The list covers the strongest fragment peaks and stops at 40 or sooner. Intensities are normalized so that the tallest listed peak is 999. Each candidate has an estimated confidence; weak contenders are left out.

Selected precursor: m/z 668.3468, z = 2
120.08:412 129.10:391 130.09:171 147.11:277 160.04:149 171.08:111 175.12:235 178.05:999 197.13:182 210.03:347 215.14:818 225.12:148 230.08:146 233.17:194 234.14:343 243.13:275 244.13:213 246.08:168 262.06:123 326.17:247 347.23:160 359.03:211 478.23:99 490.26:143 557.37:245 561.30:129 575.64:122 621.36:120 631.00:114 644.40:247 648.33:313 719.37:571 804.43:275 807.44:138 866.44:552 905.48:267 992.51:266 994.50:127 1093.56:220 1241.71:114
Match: ELTSTC[+57.0215]SPIISK
ID confidence: very strong, 99%
Modified residues: carbamidomethylation on C6 | Formula: C56H98N14O21S | Explained intensity: 42% | Backbone bonds with an ion: 9 of 11 | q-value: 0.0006 | Protein match: Heat shock 70 kDa protein 4 (HSPA4, P34932) | Species: Homo sapiens | Observed mass: 1334.679 Da
What each peak is: 147.11 -> y(1) +K; 234.14 -> y(2) +S; 347.23 -> y(3) +I; 557.37 -> y(5) +PI; 644.40 -> y(6) +S; 804.43 -> y(7) +C[+57.0215]; 905.48 -> y(8) +T; 992.51 -> y(9) +S; 1093.56 -> y(10) +T; 243.13 -> b(2) +EL; 129.10 -> y(1)-H2O; 130.09 -> y(1)-NH3; 225.12 -> b(2)-H2O; 326.17 -> b(3)-H2O; 215.14 -> a(2)

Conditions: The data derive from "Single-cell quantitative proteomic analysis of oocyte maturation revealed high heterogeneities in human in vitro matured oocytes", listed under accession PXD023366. The sample was obtained from Homo sapiens. Experimental condition: material: oocyte (single cell); time: germinal vesicle stage; treatment: none (immature). The protease used was trypsin. Mass spectrometer Q Exactive HF, fragmentation HCD.